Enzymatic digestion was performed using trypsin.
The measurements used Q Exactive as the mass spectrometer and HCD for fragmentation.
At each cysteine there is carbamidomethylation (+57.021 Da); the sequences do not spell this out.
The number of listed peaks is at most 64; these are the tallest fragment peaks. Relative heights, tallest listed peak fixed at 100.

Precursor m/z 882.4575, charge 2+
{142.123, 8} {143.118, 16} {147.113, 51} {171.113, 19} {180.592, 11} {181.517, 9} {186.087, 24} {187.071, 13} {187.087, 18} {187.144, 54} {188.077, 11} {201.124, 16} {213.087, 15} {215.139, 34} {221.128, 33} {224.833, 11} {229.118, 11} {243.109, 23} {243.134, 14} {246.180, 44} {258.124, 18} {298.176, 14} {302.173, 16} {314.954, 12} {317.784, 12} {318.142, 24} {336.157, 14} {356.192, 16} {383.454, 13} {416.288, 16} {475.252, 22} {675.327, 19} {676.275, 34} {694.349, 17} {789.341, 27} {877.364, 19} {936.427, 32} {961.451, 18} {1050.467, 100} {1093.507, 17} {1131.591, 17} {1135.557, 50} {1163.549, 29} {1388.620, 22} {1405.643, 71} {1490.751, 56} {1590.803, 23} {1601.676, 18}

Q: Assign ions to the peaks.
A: 147.11 (y1), 246.18 (y2), 416.29 (y4), 676.28 (b6), 789.34 (b7), 936.43 (b8), 1050.47 (b9), 1163.55 (b10), 1405.64 (b13), 1388.62 (b13-NH3), 1135.56 (a10), 243.11 (internal NAG), 356.19 (internal INAG)

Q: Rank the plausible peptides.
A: GMTRDDLFNINAGIVK
ID confidence: 0.99
Lower-ranked matches: nothing close

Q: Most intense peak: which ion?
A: mz=1050.467; ion=b9; description=the first 9 residues (GMTRDDLFN), charge 1+

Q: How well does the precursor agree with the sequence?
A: Referenced to the computed m/z of 882.4591, the error is -1.8 ppm.

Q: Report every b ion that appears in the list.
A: b6, b7, b8, b9, b10 and b13.